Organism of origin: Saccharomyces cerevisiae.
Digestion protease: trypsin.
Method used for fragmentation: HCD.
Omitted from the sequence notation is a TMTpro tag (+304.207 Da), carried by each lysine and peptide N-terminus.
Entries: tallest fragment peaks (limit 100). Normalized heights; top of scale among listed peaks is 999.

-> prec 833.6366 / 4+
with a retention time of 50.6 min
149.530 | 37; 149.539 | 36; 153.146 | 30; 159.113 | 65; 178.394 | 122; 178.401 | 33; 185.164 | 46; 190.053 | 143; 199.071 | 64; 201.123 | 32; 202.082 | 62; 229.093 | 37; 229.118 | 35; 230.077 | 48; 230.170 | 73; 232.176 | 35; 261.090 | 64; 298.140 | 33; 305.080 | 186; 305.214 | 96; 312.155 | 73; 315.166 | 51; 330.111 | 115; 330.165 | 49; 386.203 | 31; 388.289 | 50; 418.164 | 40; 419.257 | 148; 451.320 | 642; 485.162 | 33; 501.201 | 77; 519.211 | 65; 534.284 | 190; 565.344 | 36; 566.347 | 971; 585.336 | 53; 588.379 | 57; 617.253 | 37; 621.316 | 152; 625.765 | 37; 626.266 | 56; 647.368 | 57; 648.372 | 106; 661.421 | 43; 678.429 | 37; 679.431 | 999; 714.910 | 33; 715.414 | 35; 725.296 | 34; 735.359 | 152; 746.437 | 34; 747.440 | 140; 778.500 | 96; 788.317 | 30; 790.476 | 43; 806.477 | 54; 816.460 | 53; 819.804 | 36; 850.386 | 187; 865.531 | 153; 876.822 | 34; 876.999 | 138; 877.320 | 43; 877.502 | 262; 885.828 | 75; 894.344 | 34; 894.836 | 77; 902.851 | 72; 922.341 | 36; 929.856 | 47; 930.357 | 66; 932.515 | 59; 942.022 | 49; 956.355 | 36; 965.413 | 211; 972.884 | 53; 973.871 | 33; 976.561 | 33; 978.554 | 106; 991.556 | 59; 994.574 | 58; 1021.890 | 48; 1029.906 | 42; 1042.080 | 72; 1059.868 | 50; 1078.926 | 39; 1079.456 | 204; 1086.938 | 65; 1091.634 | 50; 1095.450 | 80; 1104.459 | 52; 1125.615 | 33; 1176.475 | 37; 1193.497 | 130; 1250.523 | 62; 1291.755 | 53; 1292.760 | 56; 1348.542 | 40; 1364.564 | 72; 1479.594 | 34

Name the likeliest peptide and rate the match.
#1 NDSNDDNNGNNNNDASNLMESVLDK (confidence 0.99)

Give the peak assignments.
201.123 -> internal-LD-CO, 202.082 -> internal-SN, 229.093 -> internal-NN, 229.118 -> internal-LD, 230.077 -> internal-ND, 261.090 -> internal-ME, 305.214 -> tag ion, 315.166 -> internal-SNL, 386.203 -> internal-ASNL, 419.257 -> b(1), 451.320 -> y(1), 534.284 -> b(2), 566.347 -> y(2), 621.316 -> b(3), 661.421 -> y(3)-H2O, 679.431 -> y(3), 735.359 -> b(4), 778.500 -> y(4), 850.386 -> b(5), 865.531 -> y(5), 965.413 -> b(6), 976.561 -> y(6)-H2O, 994.574 -> y(6), 1079.456 -> b(7), 1125.615 -> y(7), 1176.475 -> b(8)-NH3, 1193.497 -> b(8), 1250.523 -> b(9), 1364.564 -> b(10)